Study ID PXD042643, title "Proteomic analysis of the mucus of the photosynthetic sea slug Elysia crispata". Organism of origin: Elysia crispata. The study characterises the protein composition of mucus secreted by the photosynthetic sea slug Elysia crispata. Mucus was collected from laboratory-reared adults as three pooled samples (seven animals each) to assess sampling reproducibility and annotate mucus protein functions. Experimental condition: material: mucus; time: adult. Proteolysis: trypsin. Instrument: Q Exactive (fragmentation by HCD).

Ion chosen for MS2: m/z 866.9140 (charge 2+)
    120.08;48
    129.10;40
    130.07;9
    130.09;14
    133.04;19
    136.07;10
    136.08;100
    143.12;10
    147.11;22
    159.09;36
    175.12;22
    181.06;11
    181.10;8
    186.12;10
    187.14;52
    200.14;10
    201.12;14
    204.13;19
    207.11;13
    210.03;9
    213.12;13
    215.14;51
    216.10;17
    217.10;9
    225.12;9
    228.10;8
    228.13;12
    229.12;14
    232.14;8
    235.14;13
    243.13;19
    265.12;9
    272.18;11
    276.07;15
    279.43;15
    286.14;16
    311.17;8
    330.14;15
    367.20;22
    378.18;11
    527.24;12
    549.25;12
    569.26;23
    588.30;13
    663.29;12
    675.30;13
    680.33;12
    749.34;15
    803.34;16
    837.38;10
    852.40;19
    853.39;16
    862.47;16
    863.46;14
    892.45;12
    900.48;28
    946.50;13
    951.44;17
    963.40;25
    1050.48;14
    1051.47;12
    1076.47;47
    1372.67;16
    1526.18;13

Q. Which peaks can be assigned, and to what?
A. 147.11 y1 | 204.13 y2 | 367.20 y3 | 569.26 y5 | 1076.47 y9 | 215.14 b2 | 129.10 y1-H2O | 130.09 y1-NH3 | 186.12 y2-H2O | 527.24 b5-NH3 | 187.14 a2 | 330.14 int SQN | 120.08 immonium F | 133.04 immonium C(cam) | 136.08 immonium Y

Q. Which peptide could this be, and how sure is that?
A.
- TLSQNILC(cam)SFSDYGK (0.99)

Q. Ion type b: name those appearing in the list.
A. b2.

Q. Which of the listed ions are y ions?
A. y1, y2, y3, y5 and y9.

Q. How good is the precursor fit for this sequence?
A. The calculated m/z is 866.9142, so the error is -0.2 ppm.